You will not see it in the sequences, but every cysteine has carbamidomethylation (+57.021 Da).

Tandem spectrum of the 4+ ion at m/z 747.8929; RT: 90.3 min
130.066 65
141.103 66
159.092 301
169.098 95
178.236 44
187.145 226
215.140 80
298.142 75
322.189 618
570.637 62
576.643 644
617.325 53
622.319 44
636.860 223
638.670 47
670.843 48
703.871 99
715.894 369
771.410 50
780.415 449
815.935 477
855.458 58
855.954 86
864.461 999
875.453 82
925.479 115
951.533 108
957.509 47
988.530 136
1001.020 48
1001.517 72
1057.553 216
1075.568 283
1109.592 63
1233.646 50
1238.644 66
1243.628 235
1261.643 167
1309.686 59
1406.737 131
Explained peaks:
141.103: internal-PA-CO
159.092: immonium W
169.098: internal-PA
187.145: a2
215.140: b2
298.142: internal-PAE
322.189: y2
576.643: y16^3
622.319: b10-H2O^2
636.860: y11^2
638.670: y17^3
670.843: b11-H2O^2
715.894: y13^2
771.410: y14-H2O^2
780.415: y14^2
815.935: y15^2
855.458: y16-H2O^2
855.954: y16-NH3^2
864.461: y16^2
875.453: b7
925.479: y24^3
957.509: y17^2
988.530: b8
1001.020: y18^2
1001.517: y18^2 M+1
1057.553: y19^2
1075.568: b9
1233.646: a10
1243.628: b10-H2O
1261.643: b10
Best match: TLTQFHFLSWPAEGTPASTRPLLDFR (probable)
Modified residues: none; Formula: C139H206N36O38; Mass error: +4.4 ppm; Bonds covered: 10 of 25; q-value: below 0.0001

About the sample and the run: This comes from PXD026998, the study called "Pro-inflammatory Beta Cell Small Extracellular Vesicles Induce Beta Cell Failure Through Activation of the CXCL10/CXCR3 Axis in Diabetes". Organism of origin: Mus musculus. Experimental condition: strain: MIN6; material: small extracellular vesicles from beta cells. The digest was prepared with trypsin. Acquired on Orbitrap Fusion Lumos with HCD.